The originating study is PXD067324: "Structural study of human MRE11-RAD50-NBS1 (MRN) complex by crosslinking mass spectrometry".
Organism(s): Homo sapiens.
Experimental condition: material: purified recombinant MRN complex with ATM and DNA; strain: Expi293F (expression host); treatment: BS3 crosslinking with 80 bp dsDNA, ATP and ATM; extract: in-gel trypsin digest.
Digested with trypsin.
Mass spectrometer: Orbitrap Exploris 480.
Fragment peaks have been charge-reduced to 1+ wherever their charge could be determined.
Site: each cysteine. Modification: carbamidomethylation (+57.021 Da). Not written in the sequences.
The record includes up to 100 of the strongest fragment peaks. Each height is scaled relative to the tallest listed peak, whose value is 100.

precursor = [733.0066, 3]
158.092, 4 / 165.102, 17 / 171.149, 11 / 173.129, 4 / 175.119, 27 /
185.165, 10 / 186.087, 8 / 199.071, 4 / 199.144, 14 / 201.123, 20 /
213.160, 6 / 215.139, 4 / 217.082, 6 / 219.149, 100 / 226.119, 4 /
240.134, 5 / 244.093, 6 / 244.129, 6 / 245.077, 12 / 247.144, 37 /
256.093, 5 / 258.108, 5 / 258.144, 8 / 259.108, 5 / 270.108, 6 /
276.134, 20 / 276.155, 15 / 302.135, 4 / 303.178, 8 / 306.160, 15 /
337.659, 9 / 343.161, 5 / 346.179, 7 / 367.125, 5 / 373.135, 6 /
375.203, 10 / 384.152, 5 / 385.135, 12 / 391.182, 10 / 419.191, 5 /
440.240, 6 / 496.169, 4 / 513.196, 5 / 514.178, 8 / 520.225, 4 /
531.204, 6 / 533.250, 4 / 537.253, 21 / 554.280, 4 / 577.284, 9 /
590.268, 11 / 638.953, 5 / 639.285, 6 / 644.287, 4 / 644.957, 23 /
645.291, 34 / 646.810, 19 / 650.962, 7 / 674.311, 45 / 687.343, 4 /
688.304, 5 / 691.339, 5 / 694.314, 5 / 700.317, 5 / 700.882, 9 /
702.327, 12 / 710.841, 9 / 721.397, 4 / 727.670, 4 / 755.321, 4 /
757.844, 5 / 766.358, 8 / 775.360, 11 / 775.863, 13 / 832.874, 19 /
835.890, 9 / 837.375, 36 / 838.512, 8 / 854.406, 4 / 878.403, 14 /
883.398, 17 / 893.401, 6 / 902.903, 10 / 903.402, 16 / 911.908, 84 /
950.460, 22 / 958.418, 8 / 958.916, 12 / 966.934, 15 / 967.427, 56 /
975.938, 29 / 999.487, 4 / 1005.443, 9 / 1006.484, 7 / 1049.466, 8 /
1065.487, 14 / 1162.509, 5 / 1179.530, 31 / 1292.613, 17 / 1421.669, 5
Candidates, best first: no peptide assigned